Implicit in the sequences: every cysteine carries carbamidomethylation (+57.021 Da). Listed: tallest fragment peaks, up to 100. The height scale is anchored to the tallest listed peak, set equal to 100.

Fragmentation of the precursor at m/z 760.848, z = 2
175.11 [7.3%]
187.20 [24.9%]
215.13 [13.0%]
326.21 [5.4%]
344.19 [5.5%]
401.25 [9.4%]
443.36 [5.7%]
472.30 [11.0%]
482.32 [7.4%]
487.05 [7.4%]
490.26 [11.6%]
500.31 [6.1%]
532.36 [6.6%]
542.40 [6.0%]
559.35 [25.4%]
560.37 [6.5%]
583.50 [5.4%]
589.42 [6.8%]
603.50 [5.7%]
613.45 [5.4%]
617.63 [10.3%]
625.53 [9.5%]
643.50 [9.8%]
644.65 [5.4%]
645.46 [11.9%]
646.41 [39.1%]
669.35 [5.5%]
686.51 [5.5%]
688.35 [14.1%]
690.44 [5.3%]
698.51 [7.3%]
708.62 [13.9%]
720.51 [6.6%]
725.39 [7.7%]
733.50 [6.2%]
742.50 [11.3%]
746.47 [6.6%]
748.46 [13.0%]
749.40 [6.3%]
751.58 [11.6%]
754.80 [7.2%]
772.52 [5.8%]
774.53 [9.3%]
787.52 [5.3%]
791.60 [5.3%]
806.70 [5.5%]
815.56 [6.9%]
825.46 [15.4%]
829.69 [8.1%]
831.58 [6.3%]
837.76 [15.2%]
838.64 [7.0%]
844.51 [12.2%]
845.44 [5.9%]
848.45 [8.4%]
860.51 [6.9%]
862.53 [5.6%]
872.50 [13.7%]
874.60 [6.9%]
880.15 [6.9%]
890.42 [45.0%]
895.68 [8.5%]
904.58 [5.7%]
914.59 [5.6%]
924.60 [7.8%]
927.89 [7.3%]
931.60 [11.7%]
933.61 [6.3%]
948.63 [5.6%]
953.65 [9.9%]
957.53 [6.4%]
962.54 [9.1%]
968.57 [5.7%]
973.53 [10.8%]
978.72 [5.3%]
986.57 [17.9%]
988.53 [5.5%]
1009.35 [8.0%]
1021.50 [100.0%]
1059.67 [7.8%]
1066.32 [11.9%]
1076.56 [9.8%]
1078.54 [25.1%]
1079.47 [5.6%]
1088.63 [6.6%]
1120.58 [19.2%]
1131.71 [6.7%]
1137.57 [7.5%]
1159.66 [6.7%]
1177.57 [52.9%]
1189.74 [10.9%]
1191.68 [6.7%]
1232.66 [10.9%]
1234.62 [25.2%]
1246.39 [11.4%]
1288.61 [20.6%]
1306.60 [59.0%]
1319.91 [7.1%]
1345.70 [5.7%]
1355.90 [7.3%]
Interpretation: TLEGVMEDGVAEDR
Reliability: high, 99%
Chemical formula: C61H101N17O26S | Calculated monoisotopic mass: 1519.6824 Da | Bonds covered: 8 of 13 | Precursor neutral mass: 1519.681 Da
Marked peaks: y9 at 1021.50; y12 at 1306.60; y11 at 1177.57; y8 at 890.42; y6 at 646.41; a2 at 187.20; y12-H2O at 1288.61; y10 at 1120.58; y8-H2O at 872.50; b2 at 215.13; y4 at 490.26; a5 or y4-H2O at 472.30; b4 at 401.25; b5-H2O at 482.32; y1 at 175.11; b5 at 500.31; b3 at 344.19; b3-H2O at 326.21; b6-H2O at 613.45

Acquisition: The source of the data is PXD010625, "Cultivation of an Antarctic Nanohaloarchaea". Sample details: run type: fraction series; organism: Candidatus Nanohaloarchaeum antarcticus with Halorubrum lacusprofundi (enrichment co-culture); material: cells (whole cell protein extract); extract: SDS-PAGE gel slice, in-gel trypsin digest; fraction: gel slice 95-175 kDa. The digest was prepared with trypsin. The instrument was Orbitrap Fusion Lumos. Fragment m/z values are accurate only to about 0.5.